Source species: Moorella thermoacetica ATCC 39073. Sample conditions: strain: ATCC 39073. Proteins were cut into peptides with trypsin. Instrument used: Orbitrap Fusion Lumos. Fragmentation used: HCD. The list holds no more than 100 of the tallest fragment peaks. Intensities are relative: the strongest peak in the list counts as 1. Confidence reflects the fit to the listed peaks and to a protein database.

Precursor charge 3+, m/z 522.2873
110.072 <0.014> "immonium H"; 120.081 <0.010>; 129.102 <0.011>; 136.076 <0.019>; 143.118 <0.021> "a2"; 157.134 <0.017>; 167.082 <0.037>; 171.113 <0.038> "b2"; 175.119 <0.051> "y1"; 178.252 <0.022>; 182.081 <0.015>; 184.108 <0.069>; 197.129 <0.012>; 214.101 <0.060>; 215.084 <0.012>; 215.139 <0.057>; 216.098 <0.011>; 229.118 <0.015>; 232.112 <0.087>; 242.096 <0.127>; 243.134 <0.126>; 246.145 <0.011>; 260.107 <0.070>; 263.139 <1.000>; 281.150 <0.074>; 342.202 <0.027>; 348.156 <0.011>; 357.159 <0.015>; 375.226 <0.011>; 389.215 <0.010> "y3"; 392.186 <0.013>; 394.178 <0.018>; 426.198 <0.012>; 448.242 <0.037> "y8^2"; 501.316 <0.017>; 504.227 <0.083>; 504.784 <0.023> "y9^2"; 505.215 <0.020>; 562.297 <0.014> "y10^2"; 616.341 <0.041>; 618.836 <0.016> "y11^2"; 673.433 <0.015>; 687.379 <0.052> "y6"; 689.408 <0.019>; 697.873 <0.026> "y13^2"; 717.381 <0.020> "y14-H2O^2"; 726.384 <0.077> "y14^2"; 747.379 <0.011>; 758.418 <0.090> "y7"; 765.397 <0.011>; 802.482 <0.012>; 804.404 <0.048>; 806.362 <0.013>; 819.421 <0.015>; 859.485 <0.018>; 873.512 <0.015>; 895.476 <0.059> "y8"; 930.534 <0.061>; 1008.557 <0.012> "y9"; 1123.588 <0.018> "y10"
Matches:
* LGGTLDLHAGQLVDR | firm
PTMs: none
Elemental formula: C67H113N21O22
Theoretical neutral mass: 1563.8369 Da
Precursor mass error: +2.0 ppm
Explained intensity: 20%
Cleavages seen: 10 of 14
Measured neutral mass: 1563.840 Da